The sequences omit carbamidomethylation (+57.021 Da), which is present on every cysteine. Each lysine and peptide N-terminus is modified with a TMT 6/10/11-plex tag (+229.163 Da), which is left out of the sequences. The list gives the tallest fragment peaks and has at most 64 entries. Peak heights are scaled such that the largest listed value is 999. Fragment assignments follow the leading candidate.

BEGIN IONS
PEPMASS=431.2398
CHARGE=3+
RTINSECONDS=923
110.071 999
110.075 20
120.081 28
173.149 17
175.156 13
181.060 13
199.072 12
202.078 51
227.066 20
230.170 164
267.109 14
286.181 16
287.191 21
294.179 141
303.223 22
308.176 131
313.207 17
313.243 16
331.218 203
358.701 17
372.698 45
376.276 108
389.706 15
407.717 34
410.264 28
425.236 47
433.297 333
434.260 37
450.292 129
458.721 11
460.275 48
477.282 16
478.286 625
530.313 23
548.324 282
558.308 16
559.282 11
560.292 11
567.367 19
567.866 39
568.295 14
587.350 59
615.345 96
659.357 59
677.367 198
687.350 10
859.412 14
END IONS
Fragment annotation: 110.071: Imm-H, 120.081: Imm-F, 230.170: tag ion, 267.109: internal HE, 303.223: a1, 308.176: b3++, 331.218: b1, 372.698: b4++, 376.276: y1, 407.717: y5++, 425.236: precursor-H2O+++, 433.297: y2, 450.292: a2, 458.721: b6++, 460.275: b2-H2O, 478.286: b2, 530.313: y3-H2O, 548.324: y3, 587.350: a3, 615.345: b3, 659.357: y4-H2O, 677.367: y4, 859.412: b5
Possible peptides: {"TFHEDGK": "99%"}
Chemical formula: C52[13C]8H92N12[15N]2O17
Precursor mass error: +0.1 ppm
Matched intensity: 86%
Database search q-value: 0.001
Neutral mass: 1290.698 Da
Residues whose order the peaks leave open: none

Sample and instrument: The sample originates from Chryseobacterium sp. P567. Recorded for this sample: strain: WX1; material: cells; time: 24 h; medium: doxycycline degradation medium. The protein sample was treated with trypsin for digestion. MS2 spectra: HCD, acquired on Orbitrap Exploris 480.